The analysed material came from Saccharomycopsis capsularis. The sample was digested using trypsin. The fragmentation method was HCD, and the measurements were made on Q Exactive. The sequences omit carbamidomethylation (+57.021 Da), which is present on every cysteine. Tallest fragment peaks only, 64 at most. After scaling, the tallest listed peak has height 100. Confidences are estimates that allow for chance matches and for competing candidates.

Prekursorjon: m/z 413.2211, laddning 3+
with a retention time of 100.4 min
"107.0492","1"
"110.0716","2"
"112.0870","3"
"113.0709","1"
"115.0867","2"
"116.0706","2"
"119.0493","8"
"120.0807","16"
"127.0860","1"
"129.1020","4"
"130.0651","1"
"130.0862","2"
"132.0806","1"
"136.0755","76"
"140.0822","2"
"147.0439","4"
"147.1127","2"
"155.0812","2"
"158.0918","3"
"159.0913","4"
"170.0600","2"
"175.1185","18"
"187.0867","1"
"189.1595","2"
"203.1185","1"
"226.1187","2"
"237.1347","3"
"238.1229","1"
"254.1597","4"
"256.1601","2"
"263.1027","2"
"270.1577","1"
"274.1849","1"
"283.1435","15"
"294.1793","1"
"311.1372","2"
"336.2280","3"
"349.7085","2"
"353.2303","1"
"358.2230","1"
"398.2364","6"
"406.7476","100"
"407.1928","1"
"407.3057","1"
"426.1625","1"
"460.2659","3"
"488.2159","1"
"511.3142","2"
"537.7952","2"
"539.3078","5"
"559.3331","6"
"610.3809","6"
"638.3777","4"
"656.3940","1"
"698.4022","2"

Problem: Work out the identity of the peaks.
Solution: y1 +R = 175.1185 | y2 +V = 274.1849 | y3 +W = 460.2659 | y4 +V = 559.3331 | y5++ +R = 358.2230 | y6++ +P = 406.7476 | y8++ +FD = 537.7952 | b2 +YF = 311.1372 | b3 +D = 426.1625 | y1-NH3 = 158.0918 | y5-NH3 = 698.4022 | y5-NH3++ = 349.7085 | y6-NH3++ = 398.2364 | a2 = 283.1435 | int. PR = 254.1597 | int. FD = 263.1027 | int. PRV = 353.2303 | int. PRVW = 539.3078 | int. PRVWV = 638.3777 | imm R-NH3 = 112.0870 | imm F = 120.0807 | imm Y = 136.0755 | imm W = 159.0913

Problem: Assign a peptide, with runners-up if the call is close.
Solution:
* YFDPRVWVR (confidence 0.99)

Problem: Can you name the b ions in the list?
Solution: b2 and b3.

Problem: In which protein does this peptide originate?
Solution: Fructose-bisphosphate aldolase (DASC09_045880, A0AAV5QQR6, Saccharomycopsis crataegensis), residues 329 to 337.

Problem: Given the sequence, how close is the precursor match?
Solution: Since the calculated m/z is 413.2207, the error works out to +0.9 ppm.